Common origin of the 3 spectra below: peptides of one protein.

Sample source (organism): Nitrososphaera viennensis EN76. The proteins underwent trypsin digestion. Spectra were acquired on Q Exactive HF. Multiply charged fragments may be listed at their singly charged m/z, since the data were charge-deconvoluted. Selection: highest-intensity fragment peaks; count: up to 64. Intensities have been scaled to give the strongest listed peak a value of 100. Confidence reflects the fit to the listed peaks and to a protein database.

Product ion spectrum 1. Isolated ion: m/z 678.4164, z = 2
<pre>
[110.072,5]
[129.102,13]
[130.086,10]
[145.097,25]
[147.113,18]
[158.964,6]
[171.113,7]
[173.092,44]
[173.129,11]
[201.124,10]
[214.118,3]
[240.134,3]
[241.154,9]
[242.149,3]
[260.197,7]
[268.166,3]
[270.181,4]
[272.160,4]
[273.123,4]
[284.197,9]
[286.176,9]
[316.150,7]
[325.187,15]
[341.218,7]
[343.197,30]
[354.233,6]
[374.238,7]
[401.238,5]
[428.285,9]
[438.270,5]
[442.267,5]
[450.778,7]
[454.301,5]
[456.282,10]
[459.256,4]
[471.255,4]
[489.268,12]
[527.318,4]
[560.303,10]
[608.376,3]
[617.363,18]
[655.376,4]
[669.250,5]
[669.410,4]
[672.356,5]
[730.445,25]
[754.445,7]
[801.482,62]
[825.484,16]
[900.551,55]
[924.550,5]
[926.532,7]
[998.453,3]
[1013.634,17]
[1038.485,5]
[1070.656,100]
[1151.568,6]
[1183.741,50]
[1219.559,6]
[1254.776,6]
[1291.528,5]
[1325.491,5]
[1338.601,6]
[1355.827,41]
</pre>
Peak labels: 147.11 y1, 260.20 y2, 374.24 y3, 489.27 y4, 617.36 y5, 730.45 y6, 801.48 y7, 900.55 y8, 450.78 y8^2, 1013.63 y9, 1070.66 y10, 1183.74 y11, 1254.78 y12, 173.09 b2, 286.18 b3, 343.20 b4, 456.28 b5, 129.10 y1-18, 130.09 y1-17, 471.26 y4-18, 442.27 y8-17^2, 527.32 y10-17^2, 268.17 b3-18, 325.19 b4-18, 438.27 b5-18, 608.38 b7-18, 145.10 a2, 428.29 a5, 669.41 precursor-18^2, 1355.83 precursor, 171.11 int. IG, 242.15 int. AIG, 270.18 int. GLV, 284.20 int. IGL, 341.22 int. GLVA
Plausible peptides:
1) TAIGLVALKDNLK | 0.99

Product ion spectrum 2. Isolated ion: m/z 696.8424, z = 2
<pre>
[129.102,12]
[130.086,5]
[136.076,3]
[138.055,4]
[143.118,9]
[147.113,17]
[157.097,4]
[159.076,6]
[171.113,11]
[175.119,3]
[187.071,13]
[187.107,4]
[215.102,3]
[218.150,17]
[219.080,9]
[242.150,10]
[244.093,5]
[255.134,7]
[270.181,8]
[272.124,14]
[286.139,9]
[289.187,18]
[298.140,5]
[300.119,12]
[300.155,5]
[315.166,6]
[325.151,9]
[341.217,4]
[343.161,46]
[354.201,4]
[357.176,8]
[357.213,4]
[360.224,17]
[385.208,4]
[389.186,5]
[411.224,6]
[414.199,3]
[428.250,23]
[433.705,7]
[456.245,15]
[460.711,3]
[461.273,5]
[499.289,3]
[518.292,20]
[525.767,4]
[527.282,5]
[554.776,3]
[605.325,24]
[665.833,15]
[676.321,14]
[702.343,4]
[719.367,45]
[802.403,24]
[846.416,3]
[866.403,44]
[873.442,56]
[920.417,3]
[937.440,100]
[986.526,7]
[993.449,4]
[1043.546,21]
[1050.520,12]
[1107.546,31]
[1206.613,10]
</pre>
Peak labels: 147.11 y1, 218.15 y2, 289.19 y3, 360.22 y4, 461.27 y5, 518.29 y6, 605.33 y7, 719.37 y8, 866.40 y9, 433.71 y9^2, 937.44 y10, 1050.52 y11, 525.77 y11^2, 1107.55 y12, 1206.61 y13, 187.07 b2, 286.14 b3, 343.16 b4, 456.25 b5, 527.28 b6, 129.10 y1-18, 130.09 y1-17, 702.34 y8-17, 802.40 y9-64, 873.44 y10-64, 920.42 y10-17, 460.71 y10-17^2, 986.53 y11-64, 1043.55 y12-64, 325.15 b4-18, 159.08 a2, 315.17 a4, 428.25 a5, 499.29 a6, 143.12 int. GL-28, 157.10 int. VG, 171.11 int. GL, 187.11 int. DV-28, 215.10 int. DV, 219.08 int. AM(+15.99), 242.15 int. GLA, 270.18 int. VGL, 272.12 int. DVG, 341.22 int. VGLA, 385.21 int. DVGL, 389.19 int. GLAM(+15.99)
Plausible peptides:
1) ADVGLAM(+15.99)NSGTAAAK | 0.99

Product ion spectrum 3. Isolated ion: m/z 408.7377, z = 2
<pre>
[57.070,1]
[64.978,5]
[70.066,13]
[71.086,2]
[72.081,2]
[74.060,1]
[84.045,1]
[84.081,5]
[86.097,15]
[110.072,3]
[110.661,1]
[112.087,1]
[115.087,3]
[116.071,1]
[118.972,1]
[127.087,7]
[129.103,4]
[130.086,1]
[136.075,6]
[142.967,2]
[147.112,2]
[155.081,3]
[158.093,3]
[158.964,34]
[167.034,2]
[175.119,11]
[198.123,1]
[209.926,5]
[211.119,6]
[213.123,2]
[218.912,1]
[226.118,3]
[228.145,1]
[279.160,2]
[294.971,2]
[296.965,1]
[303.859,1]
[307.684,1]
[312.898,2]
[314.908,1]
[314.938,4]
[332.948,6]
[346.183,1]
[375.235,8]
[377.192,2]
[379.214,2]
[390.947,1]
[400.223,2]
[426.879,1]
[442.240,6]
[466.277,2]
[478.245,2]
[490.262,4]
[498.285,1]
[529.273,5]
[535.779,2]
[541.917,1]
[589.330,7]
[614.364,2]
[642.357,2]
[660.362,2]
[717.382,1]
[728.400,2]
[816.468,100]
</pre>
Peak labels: 175.12 y1, 375.24 y3, 490.26 y4, 589.33 y5, 228.15 b2, 442.24 b4, 529.27 b5, 642.36 b6, 158.09 y1-17, 728.40 y6-17, 211.12 b2-17, 614.36 a6, 400.22 precursor-17^2, 816.47 precursor, 72.08 Imm-V, 86.10 Imm-L/I, 112.09 Imm-R-17
Plausible peptides:
1) ARVDSLR | 0.99

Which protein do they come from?
Potassium-transporting ATPase ATP-binding subunit (kdpB, A0A060HPD2).

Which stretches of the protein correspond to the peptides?
ARVDSLR (102-108), TAIGLVALKDNLK (476-488), ADVGLAMNSGTAAAK (567-581).

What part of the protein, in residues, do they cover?
Coverage: 35 of 718 residues, 5%.